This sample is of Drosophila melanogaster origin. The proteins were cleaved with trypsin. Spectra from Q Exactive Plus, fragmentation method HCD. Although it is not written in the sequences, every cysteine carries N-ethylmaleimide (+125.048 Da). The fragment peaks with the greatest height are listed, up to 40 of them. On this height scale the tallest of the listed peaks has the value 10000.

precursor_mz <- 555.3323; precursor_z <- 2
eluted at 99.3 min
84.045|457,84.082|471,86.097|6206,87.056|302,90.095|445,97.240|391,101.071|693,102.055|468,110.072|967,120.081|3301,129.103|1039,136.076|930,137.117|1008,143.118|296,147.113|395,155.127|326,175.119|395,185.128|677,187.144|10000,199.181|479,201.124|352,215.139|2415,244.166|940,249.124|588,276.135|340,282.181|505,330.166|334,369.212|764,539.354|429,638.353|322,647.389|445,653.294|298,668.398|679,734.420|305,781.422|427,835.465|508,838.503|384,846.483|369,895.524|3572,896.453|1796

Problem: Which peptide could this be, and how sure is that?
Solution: TLGGLEIQLR(+10), 99%

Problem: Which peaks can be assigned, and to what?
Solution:
  84.045 immonium E-H2O
  86.097 immonium L/I
  101.071 immonium Q
  102.055 immonium E
  185.128 y1
  187.144 a2
  215.139 b2
  244.166 a3
  539.354 y4
  668.398 y5
  838.503 y7
  895.524 y8

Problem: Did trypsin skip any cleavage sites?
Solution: None.

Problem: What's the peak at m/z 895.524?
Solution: The ion y8 gives the peak at m/z 895.524; it corresponds to the last 8 residues (GGLEIQLR), charge 1+.